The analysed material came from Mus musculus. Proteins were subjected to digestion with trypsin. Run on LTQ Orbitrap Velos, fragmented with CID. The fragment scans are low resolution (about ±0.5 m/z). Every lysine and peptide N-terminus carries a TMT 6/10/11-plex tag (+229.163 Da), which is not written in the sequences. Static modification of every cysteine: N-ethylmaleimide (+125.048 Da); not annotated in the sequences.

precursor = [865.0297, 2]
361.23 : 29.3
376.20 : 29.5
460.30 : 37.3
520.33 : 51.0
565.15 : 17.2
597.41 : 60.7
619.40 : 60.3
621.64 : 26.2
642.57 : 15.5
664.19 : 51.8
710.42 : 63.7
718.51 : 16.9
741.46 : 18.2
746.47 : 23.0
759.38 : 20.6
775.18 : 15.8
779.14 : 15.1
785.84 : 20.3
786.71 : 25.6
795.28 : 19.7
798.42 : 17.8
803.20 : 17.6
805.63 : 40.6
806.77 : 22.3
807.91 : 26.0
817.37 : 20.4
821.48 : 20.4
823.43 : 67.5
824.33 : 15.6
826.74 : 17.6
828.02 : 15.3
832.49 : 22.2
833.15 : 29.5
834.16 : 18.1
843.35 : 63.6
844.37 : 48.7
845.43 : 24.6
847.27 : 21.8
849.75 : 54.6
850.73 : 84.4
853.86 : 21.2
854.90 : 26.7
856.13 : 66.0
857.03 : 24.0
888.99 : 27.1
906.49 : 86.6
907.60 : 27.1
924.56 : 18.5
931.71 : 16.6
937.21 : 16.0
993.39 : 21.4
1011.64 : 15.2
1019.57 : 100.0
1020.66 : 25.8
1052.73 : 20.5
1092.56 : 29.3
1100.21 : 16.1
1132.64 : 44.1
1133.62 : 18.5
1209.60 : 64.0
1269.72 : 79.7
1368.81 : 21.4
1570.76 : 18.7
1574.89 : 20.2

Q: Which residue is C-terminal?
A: Lysine, symbol K.

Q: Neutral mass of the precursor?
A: 1728.045 Da, obtained as 2 × (m/z − 1.00728).

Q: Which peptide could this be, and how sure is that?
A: MVHILTSVVGSK
Est. probability: 99%

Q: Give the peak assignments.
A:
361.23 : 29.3 [b1]
376.20 : 29.5 [y1]
460.30 : 37.3 [b2]
520.33 : 51.0 [y3]
565.15 : 17.2 [unknown]
597.41 : 60.7 [b3]
619.40 : 60.3 [y4]
621.64 : 26.2 [unknown]
642.57 : 15.5 [unknown]
664.19 : 51.8 [unknown]
710.42 : 63.7 [b4]
718.51 : 16.9 [y5]
741.46 : 18.2 [unknown]
746.47 : 23.0 [unknown]
759.38 : 20.6 [unknown]
775.18 : 15.8 [unknown]
779.14 : 15.1 [unknown]
785.84 : 20.3 [unknown]
786.71 : 25.6 [unknown]
795.28 : 19.7 [unknown]
798.42 : 17.8 [unknown]
803.20 : 17.6 [unknown]
805.63 : 40.6 [y6]
806.77 : 22.3 [y6 isotope]
807.91 : 26.0 [unknown]
817.37 : 20.4 [unknown]
821.48 : 20.4 [unknown]
823.43 : 67.5 [b5]
824.33 : 15.6 [b5 isotope]
826.74 : 17.6 [unknown]
828.02 : 15.3 [unknown]
832.49 : 22.2 [unknown]
833.15 : 29.5 [unknown]
834.16 : 18.1 [unknown]
843.35 : 63.6 [unknown]
844.37 : 48.7 [unknown]
845.43 : 24.6 [unknown]
847.27 : 21.8 [unknown]
849.75 : 54.6 [unknown]
850.73 : 84.4 [unknown]
853.86 : 21.2 [unknown]
854.90 : 26.7 [unknown]
856.13 : 66.0 [parent-H2O 2+]
857.03 : 24.0 [unknown]
888.99 : 27.1 [unknown]
906.49 : 86.6 [y7]
907.60 : 27.1 [y7 isotope]
924.56 : 18.5 [b6]
931.71 : 16.6 [unknown]
937.21 : 16.0 [unknown]
993.39 : 21.4 [unknown]
1011.64 : 15.2 [b7]
1019.57 : 100.0 [y8]
1020.66 : 25.8 [y8 isotope]
1052.73 : 20.5 [unknown]
1092.56 : 29.3 [b8-H2O]
1100.21 : 16.1 [unknown]
1132.64 : 44.1 [y9]
1133.62 : 18.5 [y9 isotope]
1209.60 : 64.0 [b9]
1269.72 : 79.7 [y10]
1368.81 : 21.4 [y11]
1570.76 : 18.7 [unknown]
1574.89 : 20.2 [unknown]

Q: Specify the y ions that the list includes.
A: y1, y3, y4, y5, y6, y7, y8, y9, y10 and y11.

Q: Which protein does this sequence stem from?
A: Ataxin-2 (Atxn2, O70305), residues 238 to 249.